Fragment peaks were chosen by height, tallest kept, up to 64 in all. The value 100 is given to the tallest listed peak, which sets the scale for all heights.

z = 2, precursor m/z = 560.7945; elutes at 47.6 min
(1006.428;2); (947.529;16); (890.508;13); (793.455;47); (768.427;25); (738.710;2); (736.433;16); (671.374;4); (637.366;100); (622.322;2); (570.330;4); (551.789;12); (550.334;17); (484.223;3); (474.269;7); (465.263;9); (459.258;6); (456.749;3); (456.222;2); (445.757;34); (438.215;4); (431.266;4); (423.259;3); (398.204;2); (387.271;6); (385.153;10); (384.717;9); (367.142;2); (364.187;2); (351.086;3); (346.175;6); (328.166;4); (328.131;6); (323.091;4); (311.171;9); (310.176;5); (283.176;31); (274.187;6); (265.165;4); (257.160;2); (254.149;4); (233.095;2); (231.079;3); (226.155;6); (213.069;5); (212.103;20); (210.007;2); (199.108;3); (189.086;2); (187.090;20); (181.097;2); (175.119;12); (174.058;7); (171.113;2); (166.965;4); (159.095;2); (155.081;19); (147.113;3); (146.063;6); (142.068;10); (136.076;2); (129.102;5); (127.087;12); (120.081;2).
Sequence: (ac)-MGPGVSYLVR (99%)
Chemical formula: C50H81N13O14S
Cleavages seen: 9 of 9
Protein's organism: Homo sapiens
Neutral mass: 1119.574 Da
Fragment ions:
(1006.428;2) ?; (947.529;16) y9; (890.508;13) y8; (793.455;47) y7; (768.427;25) ?; (738.710;2) ?; (736.433;16) y6; (671.374;4) ?; (637.366;100) y5; (622.322;2) ?; (570.330;4) ?; (551.789;12) parent-H2O++; (550.334;17) y4; (484.223;3) b5; (474.269;7) y9++; (465.263;9) y9-H2O++; (459.258;6) ?; (456.749;3) ?; (456.222;2) ?; (445.757;34) y8++; (438.215;4) ?; (431.266;4) ?; (423.259;3) ?; (398.204;2) ?; (387.271;6) y3; (385.153;10) b4; (384.717;9) ?; (367.142;2) b4-H2O; (364.187;2) internal-SYL; (351.086;3) ?; (346.175;6) internal-SYL-H2O; (328.166;4) ?; (328.131;6) b3; (323.091;4) ?; (311.171;9) internal-GPGV; (310.176;5) ?; (283.176;31) ?; (274.187;6) y2; (265.165;4) ?; (257.160;2) y2-NH3; (254.149;4) internal-PGV; (233.095;2) ?; (231.079;3) b2; (226.155;6) ?; (213.069;5) b2-H2O; (212.103;20) internal-GPG; (210.007;2) ?; (199.108;3) ?; (189.086;2) ?; (187.090;20) ?; (181.097;2) ?; (175.119;12) y1; (174.058;7) b1; (171.113;2) ?; (166.965;4) ?; (159.095;2) ?; (155.081;19) internal-GP; (147.113;3) ?; (146.063;6) a1; (142.068;10) ?; (136.076;2) immonium Y; (129.102;5) ?; (127.087;12) internal-GP-CO; (120.081;2) ?.

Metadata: Origin (species): Homo sapiens. Fragmentation used: HCD.